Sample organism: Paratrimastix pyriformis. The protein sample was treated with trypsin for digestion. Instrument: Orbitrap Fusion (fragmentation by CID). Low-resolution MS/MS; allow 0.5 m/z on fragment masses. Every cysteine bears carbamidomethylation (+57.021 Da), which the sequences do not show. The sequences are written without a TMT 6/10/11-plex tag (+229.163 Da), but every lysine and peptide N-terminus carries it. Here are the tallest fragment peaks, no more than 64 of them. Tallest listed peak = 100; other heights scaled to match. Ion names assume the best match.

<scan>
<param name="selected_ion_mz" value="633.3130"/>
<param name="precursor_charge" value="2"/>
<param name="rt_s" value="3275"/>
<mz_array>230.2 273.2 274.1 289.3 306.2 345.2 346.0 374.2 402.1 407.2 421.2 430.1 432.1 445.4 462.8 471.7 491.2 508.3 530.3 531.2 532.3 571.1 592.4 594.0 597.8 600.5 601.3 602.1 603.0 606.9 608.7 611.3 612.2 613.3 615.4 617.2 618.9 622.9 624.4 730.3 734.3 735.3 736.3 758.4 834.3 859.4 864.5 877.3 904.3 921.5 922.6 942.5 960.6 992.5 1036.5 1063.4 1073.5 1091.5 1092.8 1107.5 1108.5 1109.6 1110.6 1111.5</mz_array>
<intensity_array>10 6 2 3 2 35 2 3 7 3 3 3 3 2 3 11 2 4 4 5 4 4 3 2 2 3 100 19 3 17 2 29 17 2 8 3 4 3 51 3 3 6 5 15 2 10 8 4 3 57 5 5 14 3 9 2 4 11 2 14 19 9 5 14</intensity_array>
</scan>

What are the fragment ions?
y2 = 306.2; b1 = 345.2; a2 = 374.2; y3 = 407.2; y4-NH3 = 491.2; y4 = 508.3; precursor-H2O 2+ = 624.4; b5 = 758.4; b6 = 859.4; y7 = 864.5; y8 = 921.5; y8 isotope = 922.6; b7-H2O = 942.5; b7 = 960.6; b8-H2O = 1073.5; b8 = 1091.5

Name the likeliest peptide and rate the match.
{"DGPMQTTMR": 0.99}